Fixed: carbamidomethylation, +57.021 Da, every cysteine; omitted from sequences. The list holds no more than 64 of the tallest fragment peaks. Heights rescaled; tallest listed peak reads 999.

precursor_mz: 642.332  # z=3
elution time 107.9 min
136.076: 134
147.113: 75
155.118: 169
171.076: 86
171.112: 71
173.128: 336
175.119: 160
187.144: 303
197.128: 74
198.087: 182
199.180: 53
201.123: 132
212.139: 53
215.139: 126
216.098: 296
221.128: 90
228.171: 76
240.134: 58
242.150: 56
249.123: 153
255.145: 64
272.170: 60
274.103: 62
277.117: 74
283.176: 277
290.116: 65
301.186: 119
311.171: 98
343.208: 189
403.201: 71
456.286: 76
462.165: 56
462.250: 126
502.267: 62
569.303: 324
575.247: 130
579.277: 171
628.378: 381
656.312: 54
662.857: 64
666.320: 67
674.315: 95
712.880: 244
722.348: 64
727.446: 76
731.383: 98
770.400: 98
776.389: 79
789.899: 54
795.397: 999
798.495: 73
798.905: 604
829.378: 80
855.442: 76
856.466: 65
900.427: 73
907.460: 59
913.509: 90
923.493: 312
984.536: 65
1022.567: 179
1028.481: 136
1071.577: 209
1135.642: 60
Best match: GSIGDRGM[Oxidation]LVKPEPEAPR (0.90)
Mods: oxidation on M8
Elemental formula: C81H137N25O27S
Calculated monoisotopic mass: 1923.9836 Da
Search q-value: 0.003
Neutral mass: 1923.974 Da
Peptide ends: one end was not made by the enzyme
Assignments:
136.076: 134 "n/a"
147.113: 75 "n/a"
155.118: 169 "n/a"
171.076: 86 "n/a"
171.112: 71 "n/a"
173.128: 336 "n/a"
175.119: 160 "y1"
187.144: 303 "n/a"
197.128: 74 "n/a"
198.087: 182 "n/a"
199.180: 53 "n/a"
201.123: 132 "n/a"
212.139: 53 "n/a"
215.139: 126 "n/a"
216.098: 296 "n/a"
221.128: 90 "n/a"
228.171: 76 "n/a"
240.134: 58 "b3-H2O"
242.150: 56 "n/a"
249.123: 153 "n/a"
255.145: 64 "y2-NH3"
272.170: 60 "y2"
274.103: 62 "n/a"
277.117: 74 "n/a"
283.176: 277 "n/a"
290.116: 65 "n/a"
301.186: 119 "n/a"
311.171: 98 "n/a"
343.208: 189 "y3"
403.201: 71 "n/a"
456.286: 76 "n/a"
462.165: 56 "n/a"
462.250: 126 "y8++"
502.267: 62 "n/a"
569.303: 324 "y5"
575.247: 130 "n/a"
579.277: 171 "n/a"
628.378: 381 "n/a"
656.312: 54 "n/a"
662.857: 64 "n/a"
666.320: 67 "n/a"
674.315: 95 "n/a"
712.880: 244 "n/a"
722.348: 64 "n/a"
727.446: 76 "n/a"
731.383: 98 "n/a"
770.400: 98 "n/a"
776.389: 79 "n/a"
789.899: 54 "n/a"
795.397: 999 "y7"
798.495: 73 "n/a"
798.905: 604 "n/a"
829.378: 80 "n/a"
855.442: 76 "n/a"
856.466: 65 "n/a"
900.427: 73 "n/a"
907.460: 59 "n/a"
913.509: 90 "n/a"
923.493: 312 "y8"
984.536: 65 "n/a"
1022.567: 179 "y9"
1028.481: 136 "n/a"
1071.577: 209 "n/a"
1135.642: 60 "y10"

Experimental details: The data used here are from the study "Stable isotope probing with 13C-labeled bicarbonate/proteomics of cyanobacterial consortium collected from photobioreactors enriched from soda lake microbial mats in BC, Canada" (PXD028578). The peptides result from digestion with trypsin. Acquired on Q Exactive with HCD.